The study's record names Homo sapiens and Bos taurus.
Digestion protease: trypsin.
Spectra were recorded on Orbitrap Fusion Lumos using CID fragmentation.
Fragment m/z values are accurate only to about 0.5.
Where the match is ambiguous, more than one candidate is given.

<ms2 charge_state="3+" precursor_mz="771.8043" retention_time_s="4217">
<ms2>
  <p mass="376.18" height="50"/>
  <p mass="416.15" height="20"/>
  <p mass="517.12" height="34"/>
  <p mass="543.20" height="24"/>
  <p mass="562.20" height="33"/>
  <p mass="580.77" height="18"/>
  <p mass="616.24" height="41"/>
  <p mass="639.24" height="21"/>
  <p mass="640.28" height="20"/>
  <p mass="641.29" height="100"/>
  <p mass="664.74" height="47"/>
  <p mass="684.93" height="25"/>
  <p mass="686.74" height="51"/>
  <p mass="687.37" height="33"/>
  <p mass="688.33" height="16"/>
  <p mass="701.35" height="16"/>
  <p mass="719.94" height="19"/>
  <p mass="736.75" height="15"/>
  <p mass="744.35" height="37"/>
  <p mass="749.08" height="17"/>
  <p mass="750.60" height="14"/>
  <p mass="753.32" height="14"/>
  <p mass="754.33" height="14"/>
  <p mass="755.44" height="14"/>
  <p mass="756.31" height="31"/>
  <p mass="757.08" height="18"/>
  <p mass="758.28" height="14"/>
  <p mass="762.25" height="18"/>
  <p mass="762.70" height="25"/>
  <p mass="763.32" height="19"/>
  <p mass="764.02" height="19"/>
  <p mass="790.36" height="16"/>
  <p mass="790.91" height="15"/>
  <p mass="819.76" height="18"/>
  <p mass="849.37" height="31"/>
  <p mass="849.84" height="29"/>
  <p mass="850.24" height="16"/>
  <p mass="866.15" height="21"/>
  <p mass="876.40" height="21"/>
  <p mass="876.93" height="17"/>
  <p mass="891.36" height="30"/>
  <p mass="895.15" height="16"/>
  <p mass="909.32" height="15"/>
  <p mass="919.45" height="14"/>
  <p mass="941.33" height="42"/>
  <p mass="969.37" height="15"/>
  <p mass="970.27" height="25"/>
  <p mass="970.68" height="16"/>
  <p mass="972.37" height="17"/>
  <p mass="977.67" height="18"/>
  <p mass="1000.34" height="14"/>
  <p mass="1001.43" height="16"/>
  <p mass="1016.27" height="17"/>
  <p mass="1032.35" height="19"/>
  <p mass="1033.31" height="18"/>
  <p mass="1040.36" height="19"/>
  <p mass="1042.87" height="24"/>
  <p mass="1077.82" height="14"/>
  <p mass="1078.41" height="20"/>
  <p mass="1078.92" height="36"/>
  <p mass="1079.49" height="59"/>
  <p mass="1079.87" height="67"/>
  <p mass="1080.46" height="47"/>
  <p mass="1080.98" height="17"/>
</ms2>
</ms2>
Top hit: (tmt)-GETVPLDVLQIK(tmt)GEK(tmt)
Match confidence: 99%
PTMs: a TMT 6/10/11-plex tag on the N-terminus, a TMT 6/10/11-plex tag on K12 and a TMT 6/10/11-plex tag on K15 | Elemental formula: C96[13C]12H184N21[15N]3O30 | Calculated monoisotopic mass: 2312.3924 Da | Intensity explained: 31% | Cleavages seen: 10 of 14 | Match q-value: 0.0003
Marked peaks:
376.18 y1
562.20 y3
919.45 y4
580.77 y6 2+
686.74 y8 2+
744.35 y9 2+
849.37 y11 2+
416.15 b2
517.12 b3
616.24 b4
941.33 b7
641.29 b10 2+
876.40 b12 2+
969.37 b14 2+